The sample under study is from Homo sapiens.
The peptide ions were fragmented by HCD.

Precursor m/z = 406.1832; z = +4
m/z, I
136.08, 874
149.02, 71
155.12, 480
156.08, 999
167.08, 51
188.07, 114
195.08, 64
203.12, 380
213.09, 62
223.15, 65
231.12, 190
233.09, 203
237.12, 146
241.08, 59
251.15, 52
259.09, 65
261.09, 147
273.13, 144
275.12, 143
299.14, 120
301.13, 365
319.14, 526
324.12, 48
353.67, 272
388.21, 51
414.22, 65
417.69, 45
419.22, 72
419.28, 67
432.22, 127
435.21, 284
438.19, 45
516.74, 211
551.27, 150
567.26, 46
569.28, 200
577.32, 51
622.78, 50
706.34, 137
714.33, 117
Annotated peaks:
156.08: y1
319.14: y2
432.22: y3
569.28: y4
706.34: y5
353.67: y5++
435.21: y6++
516.74: y7++
567.26: y8++
231.12: b2
301.13: y2-H2O
414.22: y3-H2O
551.27: y4-H2O
622.78: y9-H2O++
203.12: a2
223.15: internal HI-CO
233.09: internal ME-CO
241.08: internal EE-H2O
251.15: internal HI
259.09: internal EE
261.09: internal ME
275.12: internal HH
388.21: internal HHI
438.19: internal YHH
136.08: imm. Y
First choice: VMEETYYHHIYH (prob. 99%)
Modified residues: none; Elemental formula: C75H100N18O21S; Theoretical neutral mass: 1620.7031 Da; Precursor mass error: +0.4 ppm; Explained intensity: 78%; Backbone bonds with an ion: 9 of 11; Protein: Protein adenylyltransferase FICD (FICD, Q9BVA6); Organism: Homo sapiens; Residues whose order the peaks leave open: V1-M2